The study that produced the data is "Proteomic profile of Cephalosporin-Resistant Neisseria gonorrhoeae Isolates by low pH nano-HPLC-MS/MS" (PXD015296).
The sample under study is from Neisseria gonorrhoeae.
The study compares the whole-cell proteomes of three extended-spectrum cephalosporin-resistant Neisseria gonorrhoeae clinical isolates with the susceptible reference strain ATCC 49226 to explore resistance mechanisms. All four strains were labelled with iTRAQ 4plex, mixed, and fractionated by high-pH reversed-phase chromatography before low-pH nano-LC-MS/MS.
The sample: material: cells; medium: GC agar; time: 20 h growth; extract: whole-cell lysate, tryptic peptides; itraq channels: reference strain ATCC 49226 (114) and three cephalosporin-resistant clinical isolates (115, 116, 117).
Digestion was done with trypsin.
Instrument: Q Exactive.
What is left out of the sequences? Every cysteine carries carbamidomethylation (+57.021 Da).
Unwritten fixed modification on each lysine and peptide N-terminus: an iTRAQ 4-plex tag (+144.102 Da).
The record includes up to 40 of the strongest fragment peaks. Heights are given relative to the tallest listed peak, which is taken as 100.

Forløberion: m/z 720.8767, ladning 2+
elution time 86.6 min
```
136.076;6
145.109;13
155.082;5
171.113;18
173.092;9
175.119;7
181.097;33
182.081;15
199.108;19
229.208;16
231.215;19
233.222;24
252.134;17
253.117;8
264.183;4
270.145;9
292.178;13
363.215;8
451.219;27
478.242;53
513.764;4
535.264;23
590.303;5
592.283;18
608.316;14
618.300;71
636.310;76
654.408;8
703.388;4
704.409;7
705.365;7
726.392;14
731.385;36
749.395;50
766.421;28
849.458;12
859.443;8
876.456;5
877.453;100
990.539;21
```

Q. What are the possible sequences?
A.
1) FADGTLQLPTAY: 0.99

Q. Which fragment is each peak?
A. y(1) at 182.08, y(2) at 253.12, y(4) at 451.22, b(1) at 292.18, b(2) at 363.22, b(3) at 478.24, b(4) at 535.26, b(5) at 636.31, b(6) at 749.40, b(7) at 877.45, b(8) at 990.54, b(5)-H2O at 618.30, b(6)-H2O at 731.39, b(7)-H2O at 859.44, a(1) at 264.18, a(5) at 608.32, a(7) at 849.46, int(TA-H2O) at 155.08, int(PT-CO) at 171.11, int(TA) at 173.09, int(PT-H2O) at 181.10, int(PT) at 199.11, int(PTA-H2O) at 252.13, int(PTA) at 270.15, imm(Y) at 136.08, cleaved tag at 145.11

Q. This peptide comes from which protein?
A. oligopeptidase A (prlC, A0AB74EDU3), residues 429 to 440 (shared; other genes: 1).

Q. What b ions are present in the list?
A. b1, b2, b3, b4, b5, b6, b7 and b8.

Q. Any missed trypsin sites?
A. The peptide contains none.

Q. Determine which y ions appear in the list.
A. y1, y2 and y4.